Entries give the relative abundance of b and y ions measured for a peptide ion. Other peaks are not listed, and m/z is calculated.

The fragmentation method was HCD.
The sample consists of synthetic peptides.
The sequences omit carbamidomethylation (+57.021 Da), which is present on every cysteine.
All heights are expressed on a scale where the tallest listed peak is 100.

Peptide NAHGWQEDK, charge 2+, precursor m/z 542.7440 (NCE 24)
147.113 12 y1
186.087 8 b2
262.140 7 y2
323.146 12 b3
450.204 100 y7^2
485.723 17 y8^2
705.320 5 y5
762.342 28 y6
823.348 6 b7
899.401 8 y7
938.375 9 b8

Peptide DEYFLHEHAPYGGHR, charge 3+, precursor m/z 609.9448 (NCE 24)
175.119 10 y1
245.077 44 b2
343.672 100 y6^2
369.199 3 y3
379.191 21 y7^2
408.140 22 b3
426.221 13 y4
447.720 4 y8^2
512.241 11 y9^2
536.230 43 b8^2
555.209 8 b4
571.749 65 b9^2
580.771 47 y10^2
589.284 24 y5
620.275 23 b10^2
637.313 48 y11^2
686.337 96 y6
701.807 9 b11^2
710.847 64 y12^2
757.374 15 y7
792.379 80 y13^2
1071.453 10 b8
1142.490 18 b9

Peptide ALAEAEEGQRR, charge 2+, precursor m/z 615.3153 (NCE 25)
175.119 35 y1
185.128 19 b2
256.166 18 b3
323.175 16 y5^2
385.208 12 b4
423.215 100 y7^2
456.245 8 b5
487.736 9 y8^2
516.300 60 y4
523.255 18 y9^2
579.797 14 y10^2
585.288 28 b6
645.343 42 y5
714.330 17 b7
774.385 8 y6
1055.512 31 b10

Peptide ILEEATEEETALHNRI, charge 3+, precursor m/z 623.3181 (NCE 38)
132.102 11 y1
227.175 55 b2
270.156 7 y4^2
288.203 15 y2
326.698 4 y5^2
356.218 8 b3
362.217 4 y6^2
402.246 44 y3
412.741 4 y7^2
477.262 4 y8^2
539.305 100 y4
541.783 10 y9^2
606.304 4 y10^2
652.389 48 y5
656.828 10 y11^2
692.347 6 y12^2
723.426 45 y6
756.868 4 y13^2
824.474 56 y7
953.516 48 y8
1082.559 48 y9
1211.601 24 y10
1312.649 22 y11
1383.686 12 y12
1512.729 3 y13

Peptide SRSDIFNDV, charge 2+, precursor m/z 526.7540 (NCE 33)
118.086 18 y1
233.113 27 y2
244.140 4 b2
331.172 2 b3
347.156 4 y3
353.680 2 b6^2
446.199 90 b4
468.215 5 b8^2
559.283 100 b5
706.352 61 b6
820.395 40 b7
935.422 48 b8

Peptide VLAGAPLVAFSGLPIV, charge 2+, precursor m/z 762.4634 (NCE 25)
118.086 1 y1
213.160 6 b2
231.170 3 y2
284.197 2 b3
328.223 100 y3
341.218 2 b4
412.255 12 b5
441.307 2 y4
498.329 1 y5
509.308 2 b6
585.361 3 y6
622.392 5 b7
721.461 10 b8
732.429 3 y7
792.498 4 b9
803.466 4 y8
902.535 1 y9
939.566 2 b10
1026.598 1 b11
1083.620 7 b12
1112.671 3 y11
1196.704 14 b13
1240.730 1 y13
1293.757 1 b14
1406.841 1 b15

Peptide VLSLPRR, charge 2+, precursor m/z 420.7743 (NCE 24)
175.119 88 y1
213.160 61 b2
271.182 11 y4^2
300.192 39 b3
314.698 39 y5^2
371.240 66 y6^2
413.276 4 b4
428.273 79 y3
541.357 11 y4
628.389 100 y5
666.430 27 b6
741.473 14 y6

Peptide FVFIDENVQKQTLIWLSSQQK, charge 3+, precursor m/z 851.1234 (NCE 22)
147.113 9 y1
247.144 41 b2
275.171 9 y2
394.213 20 b3
403.230 9 y3
438.732 17 y7^2
490.262 38 y4
495.274 17 y8^2
507.297 8 b4
551.816 3 y9^2
577.294 82 y5
610.819 2 b10^2
622.324 4 b5
666.370 2 y11^2
674.848 13 b11^2
690.378 55 y6
725.372 50 b12^2
751.366 3 b6
781.914 38 b13^2
794.446 7 y13^2
838.456 44 b14^2
843.981 2 y14^2
865.409 3 b7
876.457 100 y7
901.002 3 y15^2
931.496 23 b15^2
964.477 7 b8
988.038 12 b16^2
989.541 57 y8
1023.037 19 y17^2
1031.554 6 b17^2
1079.579 14 y18^2
1092.536 6 b9
1102.625 11 y9
1153.113 38 y19^2
1202.647 1 y20^2
1203.129 5 b20^2
1220.631 3 b10
1331.732 1 y11
1348.690 2 b11
1449.737 3 b12
1562.821 6 b13
1675.905 6 b14

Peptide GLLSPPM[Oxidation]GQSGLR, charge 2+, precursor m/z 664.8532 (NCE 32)
171.113 11 b2
175.119 2 y1
284.197 13 b3
288.203 1 y2
345.224 1 y3
371.229 9 b4
382.690 1 y7^2
431.216 17 y8^2
432.257 2 y4
468.282 1 b5
479.742 100 y9^2
523.258 8 y10^2
560.315 1 y5
617.337 4 y6
712.370 1 b7
764.372 2 y7
769.391 1 b8
861.425 17 y8
958.477 33 y9
1045.510 11 y10
1158.594 1 y11

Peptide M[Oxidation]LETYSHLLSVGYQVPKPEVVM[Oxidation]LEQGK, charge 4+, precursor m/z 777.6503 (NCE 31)
147.113 54 y1
204.134 32 y2
261.127 100 b2
332.193 30 y3
390.169 58 b3
410.715 8 y7^2
439.689 58 b7^2
461.235 24 y4
491.217 10 b4
496.231 45 b8^2
573.297 57 y10^2
574.320 30 y5
596.289 17 b10^2
637.345 23 y11^2
674.334 21 b12^2
685.871 78 y12^2
687.356 11 b18^3
721.355 33 y6
796.415 15 b21^3
799.435 21 y14^2
820.423 42 y7
845.427 15 b22^3
878.371 18 b7
880.966 27 y15^2
906.811 38 y24^3
909.477 78 y16^2
949.825 41 y25^3
959.011 23 y17^2
987.519 25 y26^3
1002.527 87 y18^2
1059.069 42 y19^2
1145.587 67 y10
1370.735 44 y12

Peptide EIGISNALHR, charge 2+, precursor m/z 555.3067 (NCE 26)
175.119 14 y1
243.134 17 b2
300.155 22 b3
305.675 1 y5^2
312.178 15 y2
349.191 8 y6^2
405.733 6 y7^2
413.239 5 b4
425.262 10 y3
434.243 54 y8^2
490.785 14 y9^2
496.299 9 y4
500.271 1 b5
610.342 18 y5
685.352 2 b7
697.374 100 y6
798.436 1 b8
810.458 8 y7
867.480 81 y8
935.495 4 b9

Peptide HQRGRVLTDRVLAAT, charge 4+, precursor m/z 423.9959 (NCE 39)
120.066 73 y1
191.103 4 y2
211.617 1 b3^2
240.127 1 b4^2
266.125 6 b2
318.178 16 b5^2
355.197 3 b9^3
367.712 1 b6^2
407.230 100 b10^3
422.226 1 b3
424.254 1 b7^2
440.253 37 b11^3
474.292 1 y5
474.778 3 b8^2
477.948 45 b12^3
480.280 2 y9^2
501.627 21 b13^3
519.306 2 y14^3
525.306 2 b14^3
532.291 45 b9^2
610.342 4 b10^2
659.876 3 b11^2
716.418 12 b12^2
751.937 5 b13^2